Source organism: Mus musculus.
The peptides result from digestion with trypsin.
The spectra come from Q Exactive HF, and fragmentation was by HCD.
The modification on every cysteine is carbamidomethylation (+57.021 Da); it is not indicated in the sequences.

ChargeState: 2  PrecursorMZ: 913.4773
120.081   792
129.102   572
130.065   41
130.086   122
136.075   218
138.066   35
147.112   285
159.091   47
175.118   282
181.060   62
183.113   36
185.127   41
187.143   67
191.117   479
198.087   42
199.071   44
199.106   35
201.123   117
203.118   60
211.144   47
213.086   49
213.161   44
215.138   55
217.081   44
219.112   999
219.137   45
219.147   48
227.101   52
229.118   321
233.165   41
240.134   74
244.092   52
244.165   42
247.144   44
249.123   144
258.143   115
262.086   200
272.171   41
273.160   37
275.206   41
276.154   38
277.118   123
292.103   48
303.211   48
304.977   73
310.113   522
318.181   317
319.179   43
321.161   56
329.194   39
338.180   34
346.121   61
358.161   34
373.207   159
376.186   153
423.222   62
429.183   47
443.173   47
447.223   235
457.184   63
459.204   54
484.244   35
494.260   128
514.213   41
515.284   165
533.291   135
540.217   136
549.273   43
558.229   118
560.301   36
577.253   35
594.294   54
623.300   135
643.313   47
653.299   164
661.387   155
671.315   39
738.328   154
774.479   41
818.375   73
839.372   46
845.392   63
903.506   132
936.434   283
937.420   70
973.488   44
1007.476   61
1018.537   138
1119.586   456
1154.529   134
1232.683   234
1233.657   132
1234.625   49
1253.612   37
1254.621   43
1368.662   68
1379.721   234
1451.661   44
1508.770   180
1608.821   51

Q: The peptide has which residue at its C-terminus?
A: K, that is, lysine.

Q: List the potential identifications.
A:
1. AFVEFLTDEIKEEKK [99%]

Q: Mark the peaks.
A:
120.08 immonium F
129.10 y1-H2O
130.09 y1-NH3
147.11 y1
187.14 int LT-CO
191.12 a2
199.07 int TD-H2O
201.12 int VE-CO
215.14 int LT
217.08 int TD
219.11 b2
219.15 int FV-CO
229.12 int VE
240.13 int KE-H2O
247.14 int FV
249.12 int EF-CO
258.14 int KE
275.21 y2
277.12 int EF
318.18 b3
346.12 int TDE
358.16 int DEI
376.19 int FVE
447.22 b4
459.20 int LTDE
515.28 y4-H2O
533.29 y4
560.30 y9²⁺
594.29 b5
661.39 y5
774.48 y6
903.51 y7
1018.54 y8
1119.59 y9
1232.68 y10
1379.72 y11
1508.77 y12